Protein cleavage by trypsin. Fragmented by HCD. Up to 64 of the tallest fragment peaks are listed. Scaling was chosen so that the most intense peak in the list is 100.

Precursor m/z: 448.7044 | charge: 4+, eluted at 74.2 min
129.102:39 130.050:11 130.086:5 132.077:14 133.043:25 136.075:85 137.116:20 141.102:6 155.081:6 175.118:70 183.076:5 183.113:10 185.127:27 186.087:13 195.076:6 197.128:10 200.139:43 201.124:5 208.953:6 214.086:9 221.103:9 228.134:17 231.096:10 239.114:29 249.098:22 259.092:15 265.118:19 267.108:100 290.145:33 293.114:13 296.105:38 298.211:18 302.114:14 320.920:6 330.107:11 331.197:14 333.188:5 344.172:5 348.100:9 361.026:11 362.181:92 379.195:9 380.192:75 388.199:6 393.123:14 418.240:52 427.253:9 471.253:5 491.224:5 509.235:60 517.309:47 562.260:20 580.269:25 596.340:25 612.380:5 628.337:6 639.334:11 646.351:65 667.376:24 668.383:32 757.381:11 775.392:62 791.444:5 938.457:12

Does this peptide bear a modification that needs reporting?
Yes. The peptide carries the following: deamidation on Q4 and carbamidomethylation on C7.

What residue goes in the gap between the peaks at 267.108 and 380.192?
The spacing of 113.084 matches leucine or isoleucine (L/I), whose residue mass is 113.084.

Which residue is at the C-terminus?
Residue: arginine (R).

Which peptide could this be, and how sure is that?
HELQ[Deamidated]ANC[Carbamidomethyl]YEEVKDR
Confidence: very strong
Next best: -

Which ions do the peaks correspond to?
ion	m/z
imm C(cam)	133.043
imm Y	136.075
y1	175.118
internal AN	186.087
internal EE-28	231.096
a2	239.114
b2-18	249.098
internal EE	259.092
internal YE-28	265.118
b2	267.108
y2	290.145
internal YE	293.114
b3-18	362.181
y6-18^2	379.195
b3	380.192
y6^2	388.199
y3	418.240
b4-18	491.224
b4	509.235
y4	517.309
b5-18	562.260
b5	580.269
y5-18	628.337
y5	646.351
y6-18	757.381
y6	775.392
y7	938.457

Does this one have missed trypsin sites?
The number of missed sites is 1: after K12.

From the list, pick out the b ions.
b2, b3, b4 and b5.

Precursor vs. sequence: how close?
Theoretical m/z = 448.7046, thus error = -0.5 ppm.

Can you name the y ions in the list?
y1, y2, y3, y4, y5, y6 and y7.